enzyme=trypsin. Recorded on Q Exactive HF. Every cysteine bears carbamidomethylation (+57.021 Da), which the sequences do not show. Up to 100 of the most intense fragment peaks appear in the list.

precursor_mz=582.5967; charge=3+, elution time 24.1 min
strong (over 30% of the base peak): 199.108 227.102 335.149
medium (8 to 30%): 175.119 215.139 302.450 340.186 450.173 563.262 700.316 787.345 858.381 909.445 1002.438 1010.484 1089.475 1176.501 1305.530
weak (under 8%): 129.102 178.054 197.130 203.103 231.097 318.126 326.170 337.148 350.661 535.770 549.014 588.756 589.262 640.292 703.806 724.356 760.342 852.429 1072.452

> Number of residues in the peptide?
16 residues.

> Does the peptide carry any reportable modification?
No reportable modification.

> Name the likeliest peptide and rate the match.
- PELTESSGSASHIDCR | 0.99

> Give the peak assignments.
y1	175.119
y2	335.149
y3	450.173
y4	563.262
y5	700.316
y5²⁺	350.661
y6	787.345
y7	858.381
y9	1002.438
y10	1089.475
y11	1176.501
y11²⁺	588.756
y12	1305.530
y13²⁺	703.806
y14²⁺	760.342
b2	227.102
b3	340.186
y2-NH3	318.126
y10-NH3	1072.452
a2	199.108
int. LT-H2O	197.130
int. TE-CO	203.103
int. LT	215.139
int. TE	231.097
y11²⁺ M+1	589.262

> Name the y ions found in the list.
y1, y2, y3, y4, y5, y6, y7, y9, y10, y11, y12, y13 and y14.

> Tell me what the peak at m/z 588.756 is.
Ion: y11²⁺. m/z: 588.756. Corresponds to the last 11 residues (SSGSASHIDCR), charge 2+.

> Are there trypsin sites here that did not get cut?
Count: 0.

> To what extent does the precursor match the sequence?
Using the theoretical m/z of 582.5968, one obtains an error of -0.2 ppm.